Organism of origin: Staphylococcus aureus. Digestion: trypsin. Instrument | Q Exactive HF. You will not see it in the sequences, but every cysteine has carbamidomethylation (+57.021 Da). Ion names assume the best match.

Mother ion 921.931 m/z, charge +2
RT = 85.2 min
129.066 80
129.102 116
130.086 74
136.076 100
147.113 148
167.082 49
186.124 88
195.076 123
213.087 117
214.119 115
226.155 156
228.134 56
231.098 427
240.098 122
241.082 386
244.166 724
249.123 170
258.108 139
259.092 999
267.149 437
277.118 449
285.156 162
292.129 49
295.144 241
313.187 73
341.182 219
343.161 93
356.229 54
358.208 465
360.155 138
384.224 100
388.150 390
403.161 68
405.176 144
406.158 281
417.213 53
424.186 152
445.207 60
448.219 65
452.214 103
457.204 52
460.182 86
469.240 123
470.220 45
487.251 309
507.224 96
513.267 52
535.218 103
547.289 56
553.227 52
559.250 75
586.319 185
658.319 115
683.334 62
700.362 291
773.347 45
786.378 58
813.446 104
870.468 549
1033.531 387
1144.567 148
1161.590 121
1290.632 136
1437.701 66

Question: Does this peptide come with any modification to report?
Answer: No, there is none to report.

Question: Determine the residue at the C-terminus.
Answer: K, lysine.

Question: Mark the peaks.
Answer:
y1	147.113
y2	244.166
y3	358.208
y4	487.251
y5	586.319
y6	700.362
y7	813.446
y8	870.468
y9	1033.531
y10	1161.590
y11	1290.632
y12	1437.701
b2	259.092
b3	406.158
b4	553.227
y1-H2O	129.102
y1-NH3	130.086
y2-H2O	226.155
y3-NH3	341.182
y4-H2O	469.240
y4-NH3	470.220
y6-NH3	683.334
y10-NH3	1144.567
b2-H2O	241.082
b3-H2O	388.150
b4-H2O	535.218
a2	231.098
int. NV-CO	186.124
int. NV	214.119
int. LN	228.134
int. EQ-H2O	240.098
int. EF-CO	249.123
int. EQ	258.108
int. FF-CO	267.149
int. EF	277.118
int. GLN	285.156
int. QY	292.129
int. FF	295.144
int. NVE	343.161
int. GLNV	384.224
int. FEQ	405.176
int. EFF	424.186
int. YGLN	448.219
int. NVEN	457.204
imm(Y)	136.076

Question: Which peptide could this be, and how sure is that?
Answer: EEFFEQYGLNVENPK
Conf.: 99%
Other possibilities: none found